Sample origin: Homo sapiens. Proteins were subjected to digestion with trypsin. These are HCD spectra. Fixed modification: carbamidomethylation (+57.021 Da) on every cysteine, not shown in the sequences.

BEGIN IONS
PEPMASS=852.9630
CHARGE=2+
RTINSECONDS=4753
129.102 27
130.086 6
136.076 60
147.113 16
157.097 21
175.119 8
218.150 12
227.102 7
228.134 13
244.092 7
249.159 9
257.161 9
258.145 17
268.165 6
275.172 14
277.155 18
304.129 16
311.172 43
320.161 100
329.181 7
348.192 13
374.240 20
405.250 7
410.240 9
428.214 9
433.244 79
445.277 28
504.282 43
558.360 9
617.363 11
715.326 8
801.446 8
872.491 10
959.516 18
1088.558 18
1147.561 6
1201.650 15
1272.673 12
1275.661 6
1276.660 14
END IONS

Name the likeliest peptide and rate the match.
  (+43.01)-IYLAIESANELAVQK - 99%

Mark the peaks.
mz,ion
147.11,y1
275.17,y2
374.24,y3
445.28,y4
558.36,y5
801.45,y7
872.49,y8
959.52,y9
1088.56,y10
1201.65,y11
1272.67,y12
157.10,b1
320.16,b2
433.24,b3
504.28,b4
617.36,b5
1147.56,b10
130.09,y1-NH3
257.16,y2-H2O
258.15,y2-NH3
129.10,a1
405.25,a3
228.13,internal-VQ
244.09,internal-NE
249.16,internal-YL-CO
277.16,internal-YL
348.19,internal-YLA
428.21,internal-ANEL
136.08,immonium Y

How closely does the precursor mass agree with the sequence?
Against the calculated m/z of 852.9620, the error is +1.2 ppm.

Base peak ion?
The ion at m/z 320.161 is b2, corresponding to the first 2 residues (IY), charge 1+.

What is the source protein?
Probable ATP-dependent RNA helicase DDX46 (DDX46, Q7L014), residues 986 to 1000.

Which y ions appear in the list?
y1, y2, y3, y4, y5, y7, y8, y9, y10, y11 and y12.